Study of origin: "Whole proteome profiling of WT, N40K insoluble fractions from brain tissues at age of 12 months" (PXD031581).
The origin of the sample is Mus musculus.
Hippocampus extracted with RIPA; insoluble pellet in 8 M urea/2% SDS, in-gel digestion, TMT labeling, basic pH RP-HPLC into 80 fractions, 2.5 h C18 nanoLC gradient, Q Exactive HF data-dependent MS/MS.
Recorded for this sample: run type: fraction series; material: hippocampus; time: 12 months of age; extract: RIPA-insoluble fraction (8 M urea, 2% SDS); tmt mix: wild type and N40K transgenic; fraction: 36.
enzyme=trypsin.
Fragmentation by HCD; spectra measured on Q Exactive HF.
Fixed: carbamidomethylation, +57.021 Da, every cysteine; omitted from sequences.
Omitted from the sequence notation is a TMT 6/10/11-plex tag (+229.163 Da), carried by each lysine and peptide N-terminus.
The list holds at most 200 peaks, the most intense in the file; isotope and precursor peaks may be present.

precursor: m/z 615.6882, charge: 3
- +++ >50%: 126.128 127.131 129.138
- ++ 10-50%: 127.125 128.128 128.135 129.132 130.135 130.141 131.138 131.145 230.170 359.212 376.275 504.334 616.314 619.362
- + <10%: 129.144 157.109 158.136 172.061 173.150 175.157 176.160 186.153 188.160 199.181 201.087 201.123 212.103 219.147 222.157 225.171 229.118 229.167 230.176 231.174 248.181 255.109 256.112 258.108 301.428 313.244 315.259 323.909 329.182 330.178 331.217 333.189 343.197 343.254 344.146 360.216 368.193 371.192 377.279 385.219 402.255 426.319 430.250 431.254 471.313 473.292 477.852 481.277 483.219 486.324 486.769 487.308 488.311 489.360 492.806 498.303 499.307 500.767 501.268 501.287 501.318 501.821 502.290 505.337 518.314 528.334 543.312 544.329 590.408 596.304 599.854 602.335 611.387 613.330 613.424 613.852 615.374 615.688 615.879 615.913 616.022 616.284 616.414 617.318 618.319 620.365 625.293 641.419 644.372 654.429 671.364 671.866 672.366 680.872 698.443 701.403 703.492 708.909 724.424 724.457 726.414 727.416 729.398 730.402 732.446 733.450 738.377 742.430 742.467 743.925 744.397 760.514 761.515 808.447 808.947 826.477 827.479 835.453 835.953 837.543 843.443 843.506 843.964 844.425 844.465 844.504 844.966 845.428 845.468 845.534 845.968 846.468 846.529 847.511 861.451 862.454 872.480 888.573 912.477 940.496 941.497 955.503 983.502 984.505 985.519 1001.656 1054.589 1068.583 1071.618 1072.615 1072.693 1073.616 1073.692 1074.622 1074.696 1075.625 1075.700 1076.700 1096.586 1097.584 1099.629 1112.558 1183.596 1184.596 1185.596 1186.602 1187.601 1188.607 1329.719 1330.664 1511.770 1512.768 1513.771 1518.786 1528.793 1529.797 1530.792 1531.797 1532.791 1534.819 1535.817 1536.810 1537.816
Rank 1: EAADLDRLIDQK
How sure: 0.99
Could also be: none close
Mods: only the fixed ones | Precursor error: +1.0 ppm | Cleavages seen: 10 of 11
Fragment assignments:
  126.128 reporter
  127.125 reporter
  127.131 reporter
  128.128 reporter
  128.135 reporter
  129.132 reporter
  129.138 reporter
  129.144 reporter
  130.135 reporter
  130.141 reporter
  131.138 reporter
  131.145 reporter
  201.123 internal DL-CO
  229.118 internal DL
  230.170 cleaved tag
  231.174 cleaved tag M+1
  258.108 internal AAD
  331.217 a1
  344.146 internal DLD
  359.212 b1
  360.216 b1 M+1
  371.192 internal AADL
  376.275 y1
  377.279 y1 M+1
  385.219 internal LDR
  402.255 a2
  430.250 b2
  431.254 b2 M+1
  473.292 a3
  486.324 y2-H2O
  487.308 y2-NH3
  488.311 y2-NH3 M+1
  492.806 y6-NH3²⁺
  498.303 internal LDRL
  499.307 internal LDRL M+1
  500.767 b7²⁺
  501.268 b7²⁺ M+1
  501.287 b3
  501.318 y6²⁺
  501.821 y6²⁺ M+1
  502.290 b3 M+1
  504.334 y2
  505.337 y2 M+1
  602.335 y3-NH3
  613.852 b9²⁺
  615.688 prec³⁺
  616.022 prec³⁺ M+1
  619.362 y3
  620.365 y3 M+1
  671.364 b10²⁺
  671.866 b10²⁺ M+1
  672.366 b10²⁺ M+2
  701.403 a5
  729.398 b5
  730.402 b5 M+1
  732.446 y4
  733.450 y4 M+1
  743.925 y11²⁺
  844.425 b6
  845.534 y5
  983.502 b7-NH3
  984.505 b7-NH3 M+1
  1096.586 b8-NH3
  1097.584 b8-NH3 M+1
  1099.629 y7-NH3